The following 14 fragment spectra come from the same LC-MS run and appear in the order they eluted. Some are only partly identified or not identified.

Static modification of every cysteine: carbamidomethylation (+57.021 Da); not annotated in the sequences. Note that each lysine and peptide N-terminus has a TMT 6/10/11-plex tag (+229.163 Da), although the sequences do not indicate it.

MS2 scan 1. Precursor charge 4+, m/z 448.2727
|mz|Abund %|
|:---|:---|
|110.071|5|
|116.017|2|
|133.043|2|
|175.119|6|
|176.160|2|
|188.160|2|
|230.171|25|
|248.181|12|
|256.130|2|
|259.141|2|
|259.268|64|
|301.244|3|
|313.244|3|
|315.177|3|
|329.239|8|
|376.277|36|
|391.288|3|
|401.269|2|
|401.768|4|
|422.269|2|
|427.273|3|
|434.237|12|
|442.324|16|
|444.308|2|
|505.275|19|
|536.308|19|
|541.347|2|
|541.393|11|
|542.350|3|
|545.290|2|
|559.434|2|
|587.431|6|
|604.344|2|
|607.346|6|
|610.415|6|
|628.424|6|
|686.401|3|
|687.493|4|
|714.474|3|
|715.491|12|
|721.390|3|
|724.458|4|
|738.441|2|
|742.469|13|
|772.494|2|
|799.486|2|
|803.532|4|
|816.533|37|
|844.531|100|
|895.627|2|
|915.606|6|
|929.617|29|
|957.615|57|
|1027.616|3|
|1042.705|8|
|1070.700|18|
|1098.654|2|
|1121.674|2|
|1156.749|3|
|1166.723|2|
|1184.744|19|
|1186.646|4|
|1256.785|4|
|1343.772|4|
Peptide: no reliable match
A peptide near this m/z would explain some peaks: VIVSNVAGTTR (3+), giving y1 (175.12), y4 (434.24), b2 (442.32), y5 (505.28), b3 (541.39), y6 (604.34), b4 (628.42), b5 (742.47)

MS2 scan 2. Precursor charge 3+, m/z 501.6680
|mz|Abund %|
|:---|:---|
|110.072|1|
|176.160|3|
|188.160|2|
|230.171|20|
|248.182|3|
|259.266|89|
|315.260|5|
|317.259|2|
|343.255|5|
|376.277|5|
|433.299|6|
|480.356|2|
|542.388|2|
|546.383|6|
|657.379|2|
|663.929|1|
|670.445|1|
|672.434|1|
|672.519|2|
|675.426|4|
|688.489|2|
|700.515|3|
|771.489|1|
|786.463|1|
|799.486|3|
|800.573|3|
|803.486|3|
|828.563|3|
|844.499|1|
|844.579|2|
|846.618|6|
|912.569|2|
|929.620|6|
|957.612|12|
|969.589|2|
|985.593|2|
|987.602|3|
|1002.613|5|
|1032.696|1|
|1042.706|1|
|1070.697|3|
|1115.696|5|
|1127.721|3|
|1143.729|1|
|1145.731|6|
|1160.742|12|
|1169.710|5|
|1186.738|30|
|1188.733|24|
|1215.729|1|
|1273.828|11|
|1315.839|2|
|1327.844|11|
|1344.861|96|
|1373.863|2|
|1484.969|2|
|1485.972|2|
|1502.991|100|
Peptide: LKQELGK 90%
Mods: only the fixed ones | Monoisotopic mass: 1501.9800 Da | Precursor mass error: +1.4 ppm | Share of listed intensity explained: 37%
Fragment ions: tag ion (230.17), a1 (315.26), b1 (343.26), y1 (376.28), y2 (433.30), y3 (546.38), a2 (672.52), y4 (675.43), b2 (700.52), y5-17 (786.46), a3 (800.57), y5 (803.49), a4 (929.62), b4 (957.61), a5 (1042.71), b5 (1070.70), b6 (1127.72), y6 (1160.74), precursor (1502.99)

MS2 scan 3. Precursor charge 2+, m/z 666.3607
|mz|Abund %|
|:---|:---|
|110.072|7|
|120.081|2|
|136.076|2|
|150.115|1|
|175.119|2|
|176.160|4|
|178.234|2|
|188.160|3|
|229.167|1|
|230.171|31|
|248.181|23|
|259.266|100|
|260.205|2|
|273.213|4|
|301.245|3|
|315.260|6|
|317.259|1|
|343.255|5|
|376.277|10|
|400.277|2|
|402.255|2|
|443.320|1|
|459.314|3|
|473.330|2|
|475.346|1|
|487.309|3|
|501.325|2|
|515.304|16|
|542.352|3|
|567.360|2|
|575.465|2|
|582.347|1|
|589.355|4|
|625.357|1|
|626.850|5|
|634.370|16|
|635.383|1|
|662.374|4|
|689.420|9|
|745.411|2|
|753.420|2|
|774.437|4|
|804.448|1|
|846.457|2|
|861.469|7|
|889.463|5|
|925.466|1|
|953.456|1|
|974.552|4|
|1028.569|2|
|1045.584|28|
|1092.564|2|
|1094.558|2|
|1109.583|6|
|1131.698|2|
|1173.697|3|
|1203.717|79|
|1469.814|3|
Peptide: LGDFM(+15.99)M(+15.99)K 65%
Fragment ions: Imm-F (120.08), tag ion (230.17), a1 (315.26), b1 (343.26), y1 (376.28), b2 (400.28), y2-64 (459.31), a3 (487.31), b3 (515.30), b4 (662.37), b5-64 (745.41), y4-64 (753.42), y6-64 (925.47)

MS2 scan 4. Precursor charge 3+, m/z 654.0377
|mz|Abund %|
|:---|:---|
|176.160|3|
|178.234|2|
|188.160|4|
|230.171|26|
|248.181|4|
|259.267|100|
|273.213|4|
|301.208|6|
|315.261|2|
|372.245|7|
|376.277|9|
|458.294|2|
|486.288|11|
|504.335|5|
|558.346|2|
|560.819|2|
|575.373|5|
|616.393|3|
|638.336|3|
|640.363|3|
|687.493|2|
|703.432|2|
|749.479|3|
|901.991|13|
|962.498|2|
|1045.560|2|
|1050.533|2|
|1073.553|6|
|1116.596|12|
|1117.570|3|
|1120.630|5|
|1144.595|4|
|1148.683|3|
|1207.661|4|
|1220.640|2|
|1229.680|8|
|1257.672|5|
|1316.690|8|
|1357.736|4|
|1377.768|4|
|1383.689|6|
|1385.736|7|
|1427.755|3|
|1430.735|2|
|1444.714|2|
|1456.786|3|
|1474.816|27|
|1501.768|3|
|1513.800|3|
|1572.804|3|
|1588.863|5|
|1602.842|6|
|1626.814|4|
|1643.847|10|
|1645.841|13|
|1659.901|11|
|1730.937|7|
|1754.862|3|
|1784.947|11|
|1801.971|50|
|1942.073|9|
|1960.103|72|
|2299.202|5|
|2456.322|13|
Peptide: unidentified

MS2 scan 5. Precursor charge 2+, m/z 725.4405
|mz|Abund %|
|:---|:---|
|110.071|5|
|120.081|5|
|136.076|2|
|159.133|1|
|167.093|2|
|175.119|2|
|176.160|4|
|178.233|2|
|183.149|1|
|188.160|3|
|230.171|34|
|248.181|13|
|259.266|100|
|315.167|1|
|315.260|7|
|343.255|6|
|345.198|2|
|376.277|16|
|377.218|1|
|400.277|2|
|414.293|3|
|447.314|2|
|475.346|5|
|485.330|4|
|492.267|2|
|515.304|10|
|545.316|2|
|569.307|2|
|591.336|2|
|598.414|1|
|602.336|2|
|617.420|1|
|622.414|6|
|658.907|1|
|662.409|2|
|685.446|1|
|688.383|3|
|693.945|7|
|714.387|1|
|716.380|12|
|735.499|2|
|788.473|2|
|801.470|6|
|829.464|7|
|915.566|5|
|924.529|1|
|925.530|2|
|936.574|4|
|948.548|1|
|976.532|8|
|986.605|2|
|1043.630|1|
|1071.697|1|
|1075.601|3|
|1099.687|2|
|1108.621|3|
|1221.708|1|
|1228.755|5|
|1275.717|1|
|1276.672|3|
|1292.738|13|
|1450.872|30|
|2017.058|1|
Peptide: LAAISM(+15.99)LEK 80%
Fragment ions: tag ion (230.17), a1 (315.26), b1 (343.26), y1 (376.28), b2 (414.29), b3 (485.33), y8-18^2 (545.32), b4 (598.41), b5 (685.45), y5-64 (788.47), y8-64 (1043.63)

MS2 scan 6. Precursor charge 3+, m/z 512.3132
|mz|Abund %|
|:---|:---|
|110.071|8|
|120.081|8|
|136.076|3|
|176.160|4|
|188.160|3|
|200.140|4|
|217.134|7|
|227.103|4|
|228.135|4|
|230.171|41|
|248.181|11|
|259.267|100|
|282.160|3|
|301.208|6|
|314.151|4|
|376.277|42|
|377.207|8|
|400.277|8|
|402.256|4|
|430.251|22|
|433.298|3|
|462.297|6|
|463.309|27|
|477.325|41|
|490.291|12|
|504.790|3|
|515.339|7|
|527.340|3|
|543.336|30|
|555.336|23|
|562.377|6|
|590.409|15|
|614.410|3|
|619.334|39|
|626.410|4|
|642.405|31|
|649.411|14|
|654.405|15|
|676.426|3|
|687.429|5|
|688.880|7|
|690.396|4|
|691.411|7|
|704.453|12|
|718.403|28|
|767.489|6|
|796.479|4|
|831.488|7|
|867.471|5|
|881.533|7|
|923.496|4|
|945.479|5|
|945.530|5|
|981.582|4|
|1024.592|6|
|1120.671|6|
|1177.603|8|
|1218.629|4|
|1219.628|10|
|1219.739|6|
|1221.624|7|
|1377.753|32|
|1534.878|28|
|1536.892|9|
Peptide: M(+15.99)IEVLNLTK 99%
Mods: oxidation on M1 | Monoisotopic mass: 1533.9206 Da | Precursor mass error: -1.8 ppm | Share of listed intensity explained: 39% | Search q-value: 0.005 | Protein's organism: Bacillus subtilis
Fragment ions: tag ion (230.17), y1 (376.28), b1 (377.21), a2 (462.30), y2 (477.33), b2 (490.29), b3-64 (555.34), y3 (590.41), b3 (619.33), b4-64 (654.41), y4-17 (687.43), y4 (704.45), b4 (718.40), b5-64 (767.49), b5 (831.49), b6-64 (881.53), b6 (945.53)
Probable second peptide in the scan: AEIVPFSVSK (3+), giving b2 (430.25), y2 (463.31), b3 (543.34), y3 (562.38), b4 (642.41), y4 (649.41), y5 (796.48)

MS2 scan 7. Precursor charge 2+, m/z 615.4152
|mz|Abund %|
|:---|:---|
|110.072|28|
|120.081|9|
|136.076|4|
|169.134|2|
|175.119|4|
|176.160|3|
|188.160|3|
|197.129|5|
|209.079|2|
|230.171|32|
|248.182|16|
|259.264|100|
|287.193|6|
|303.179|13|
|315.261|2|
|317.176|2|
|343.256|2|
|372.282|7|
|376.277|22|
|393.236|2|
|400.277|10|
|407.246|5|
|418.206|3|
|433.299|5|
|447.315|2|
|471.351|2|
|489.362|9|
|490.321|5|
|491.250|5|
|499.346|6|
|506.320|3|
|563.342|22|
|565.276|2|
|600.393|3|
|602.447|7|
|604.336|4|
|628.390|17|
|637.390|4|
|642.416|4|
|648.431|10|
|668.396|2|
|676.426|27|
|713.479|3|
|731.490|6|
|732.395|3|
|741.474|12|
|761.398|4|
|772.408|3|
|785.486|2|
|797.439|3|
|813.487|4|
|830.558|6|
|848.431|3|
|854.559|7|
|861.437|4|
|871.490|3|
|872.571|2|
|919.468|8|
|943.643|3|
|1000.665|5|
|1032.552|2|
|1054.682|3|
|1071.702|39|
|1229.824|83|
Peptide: LGVIELK 35%; LGVEILK 10%
Fragment ions for the first candidate: tag ion (230.17), a1 (315.26), b1 (343.26), a2 (372.28), y1 (376.28), b2 (400.28), a3 (471.35), y2 (489.36), b3 (499.35), y3-18 (600.39), y4-18 (713.48), y4 (731.49), b5 (741.47), y5 (830.56), b6 (854.56), precursor (1229.82)

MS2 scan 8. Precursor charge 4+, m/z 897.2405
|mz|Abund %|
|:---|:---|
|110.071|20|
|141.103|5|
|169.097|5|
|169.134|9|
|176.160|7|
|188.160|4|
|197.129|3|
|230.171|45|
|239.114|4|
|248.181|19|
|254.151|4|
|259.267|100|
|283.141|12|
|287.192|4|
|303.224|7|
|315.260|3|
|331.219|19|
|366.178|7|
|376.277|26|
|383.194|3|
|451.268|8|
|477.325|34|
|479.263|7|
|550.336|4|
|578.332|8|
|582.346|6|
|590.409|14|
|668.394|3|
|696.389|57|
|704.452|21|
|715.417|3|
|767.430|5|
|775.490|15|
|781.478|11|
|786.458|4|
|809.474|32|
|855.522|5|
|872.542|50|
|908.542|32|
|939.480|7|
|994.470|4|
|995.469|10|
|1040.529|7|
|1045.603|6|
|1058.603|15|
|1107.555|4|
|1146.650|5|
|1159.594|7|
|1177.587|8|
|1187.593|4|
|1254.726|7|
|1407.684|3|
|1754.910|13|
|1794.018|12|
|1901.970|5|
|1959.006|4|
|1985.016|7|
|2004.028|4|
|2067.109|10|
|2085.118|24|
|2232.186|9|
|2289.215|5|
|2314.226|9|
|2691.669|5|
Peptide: not identified

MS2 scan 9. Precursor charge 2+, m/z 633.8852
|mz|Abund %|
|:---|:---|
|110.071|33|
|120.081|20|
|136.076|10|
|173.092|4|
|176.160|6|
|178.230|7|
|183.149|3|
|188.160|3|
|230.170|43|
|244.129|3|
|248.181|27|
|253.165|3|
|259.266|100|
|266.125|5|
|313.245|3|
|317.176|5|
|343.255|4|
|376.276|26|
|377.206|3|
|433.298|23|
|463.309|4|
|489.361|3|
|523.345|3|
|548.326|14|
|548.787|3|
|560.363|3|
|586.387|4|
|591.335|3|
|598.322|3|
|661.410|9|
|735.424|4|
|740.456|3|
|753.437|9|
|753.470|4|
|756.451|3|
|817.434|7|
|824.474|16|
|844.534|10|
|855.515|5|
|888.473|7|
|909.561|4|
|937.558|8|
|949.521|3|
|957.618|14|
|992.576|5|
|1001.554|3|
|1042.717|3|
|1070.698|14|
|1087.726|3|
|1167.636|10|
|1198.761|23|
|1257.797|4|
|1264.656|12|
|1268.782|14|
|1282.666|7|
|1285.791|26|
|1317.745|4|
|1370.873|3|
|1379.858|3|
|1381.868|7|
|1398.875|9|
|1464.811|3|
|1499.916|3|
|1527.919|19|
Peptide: no peptide assigned

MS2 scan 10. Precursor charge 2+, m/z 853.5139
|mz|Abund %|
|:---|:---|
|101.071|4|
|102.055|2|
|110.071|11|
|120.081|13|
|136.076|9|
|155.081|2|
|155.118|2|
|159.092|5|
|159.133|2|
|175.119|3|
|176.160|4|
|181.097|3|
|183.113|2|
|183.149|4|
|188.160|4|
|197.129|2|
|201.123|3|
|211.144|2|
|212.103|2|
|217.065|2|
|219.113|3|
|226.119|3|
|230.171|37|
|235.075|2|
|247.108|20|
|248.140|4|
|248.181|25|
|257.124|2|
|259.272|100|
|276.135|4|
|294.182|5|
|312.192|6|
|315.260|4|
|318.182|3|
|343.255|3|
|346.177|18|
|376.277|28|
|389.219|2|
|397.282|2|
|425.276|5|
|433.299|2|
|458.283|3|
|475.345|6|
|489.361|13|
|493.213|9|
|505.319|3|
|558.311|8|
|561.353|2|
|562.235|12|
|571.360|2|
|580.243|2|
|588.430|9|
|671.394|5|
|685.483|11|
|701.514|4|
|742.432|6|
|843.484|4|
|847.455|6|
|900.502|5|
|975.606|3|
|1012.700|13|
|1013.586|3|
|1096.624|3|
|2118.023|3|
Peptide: none found

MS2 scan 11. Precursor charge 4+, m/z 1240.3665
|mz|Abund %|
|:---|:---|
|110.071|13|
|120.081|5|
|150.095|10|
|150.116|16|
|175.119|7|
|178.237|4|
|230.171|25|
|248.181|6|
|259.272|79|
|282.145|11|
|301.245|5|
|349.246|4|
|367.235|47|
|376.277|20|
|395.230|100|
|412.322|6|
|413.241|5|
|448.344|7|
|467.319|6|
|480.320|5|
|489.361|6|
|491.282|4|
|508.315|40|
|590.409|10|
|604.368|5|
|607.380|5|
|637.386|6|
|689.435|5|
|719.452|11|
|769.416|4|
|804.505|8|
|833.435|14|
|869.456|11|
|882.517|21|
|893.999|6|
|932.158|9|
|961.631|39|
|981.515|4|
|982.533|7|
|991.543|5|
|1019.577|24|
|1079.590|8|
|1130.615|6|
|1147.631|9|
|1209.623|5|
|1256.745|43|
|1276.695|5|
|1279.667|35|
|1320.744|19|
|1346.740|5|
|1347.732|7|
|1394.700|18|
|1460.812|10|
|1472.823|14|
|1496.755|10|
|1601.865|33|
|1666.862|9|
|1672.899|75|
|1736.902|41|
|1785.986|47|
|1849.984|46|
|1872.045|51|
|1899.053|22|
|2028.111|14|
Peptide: no peptide assigned

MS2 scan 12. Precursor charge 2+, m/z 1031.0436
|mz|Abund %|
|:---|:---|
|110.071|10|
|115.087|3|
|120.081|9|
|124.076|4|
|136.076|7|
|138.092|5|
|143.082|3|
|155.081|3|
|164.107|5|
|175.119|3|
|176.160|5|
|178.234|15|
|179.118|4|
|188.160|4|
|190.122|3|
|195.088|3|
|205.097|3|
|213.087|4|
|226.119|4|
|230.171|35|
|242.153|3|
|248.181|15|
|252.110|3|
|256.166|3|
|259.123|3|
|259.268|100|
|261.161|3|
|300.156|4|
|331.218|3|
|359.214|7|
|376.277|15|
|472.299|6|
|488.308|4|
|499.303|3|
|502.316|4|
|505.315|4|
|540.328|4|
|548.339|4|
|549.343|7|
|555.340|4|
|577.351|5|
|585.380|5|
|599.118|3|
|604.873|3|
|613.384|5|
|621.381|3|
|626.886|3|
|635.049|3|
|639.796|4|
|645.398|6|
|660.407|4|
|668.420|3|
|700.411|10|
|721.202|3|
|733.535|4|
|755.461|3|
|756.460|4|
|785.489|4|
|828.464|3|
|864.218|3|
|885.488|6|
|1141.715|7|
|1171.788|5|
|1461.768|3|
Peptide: none found

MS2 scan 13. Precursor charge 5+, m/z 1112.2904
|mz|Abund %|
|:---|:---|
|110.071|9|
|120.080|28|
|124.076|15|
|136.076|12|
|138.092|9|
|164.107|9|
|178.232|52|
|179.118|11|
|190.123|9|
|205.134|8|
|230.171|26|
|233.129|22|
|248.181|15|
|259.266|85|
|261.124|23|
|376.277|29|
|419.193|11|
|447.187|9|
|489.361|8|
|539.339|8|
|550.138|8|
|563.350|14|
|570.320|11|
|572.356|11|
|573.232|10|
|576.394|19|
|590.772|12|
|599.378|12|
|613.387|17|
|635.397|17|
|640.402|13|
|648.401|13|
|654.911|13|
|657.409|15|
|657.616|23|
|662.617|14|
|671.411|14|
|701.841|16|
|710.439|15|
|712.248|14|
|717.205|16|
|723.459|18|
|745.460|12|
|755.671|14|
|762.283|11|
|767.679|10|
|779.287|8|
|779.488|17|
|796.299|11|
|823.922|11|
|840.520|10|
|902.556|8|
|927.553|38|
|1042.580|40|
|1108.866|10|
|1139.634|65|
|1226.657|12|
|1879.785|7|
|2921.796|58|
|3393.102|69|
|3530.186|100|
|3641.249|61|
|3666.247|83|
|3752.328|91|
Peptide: no peptide assigned

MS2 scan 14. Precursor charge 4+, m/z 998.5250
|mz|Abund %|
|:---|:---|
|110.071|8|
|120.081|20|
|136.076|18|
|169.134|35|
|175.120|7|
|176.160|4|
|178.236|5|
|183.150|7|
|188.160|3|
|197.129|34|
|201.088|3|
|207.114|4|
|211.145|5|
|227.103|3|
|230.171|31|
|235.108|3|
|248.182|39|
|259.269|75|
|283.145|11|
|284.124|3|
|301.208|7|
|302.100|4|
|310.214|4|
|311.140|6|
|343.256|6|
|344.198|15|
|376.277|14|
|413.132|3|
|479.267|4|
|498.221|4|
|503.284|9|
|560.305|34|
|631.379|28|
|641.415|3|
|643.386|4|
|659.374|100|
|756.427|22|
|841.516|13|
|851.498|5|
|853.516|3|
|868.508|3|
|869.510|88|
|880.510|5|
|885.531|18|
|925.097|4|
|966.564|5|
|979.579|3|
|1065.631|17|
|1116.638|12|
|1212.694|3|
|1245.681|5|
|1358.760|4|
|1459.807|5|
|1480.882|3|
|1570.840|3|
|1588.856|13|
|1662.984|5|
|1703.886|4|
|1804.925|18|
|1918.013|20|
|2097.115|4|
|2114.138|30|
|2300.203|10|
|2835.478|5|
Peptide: none found

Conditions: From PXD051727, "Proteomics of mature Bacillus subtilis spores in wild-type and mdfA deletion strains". Taxonomy: Bacillus subtilis PY79. Sample conditions: strain: PY79; material: mature spores; extract: high pH reversed-phase peptide fraction; fraction: 6. Digestion of the proteins employed trypsin. The instrument was Orbitrap Fusion.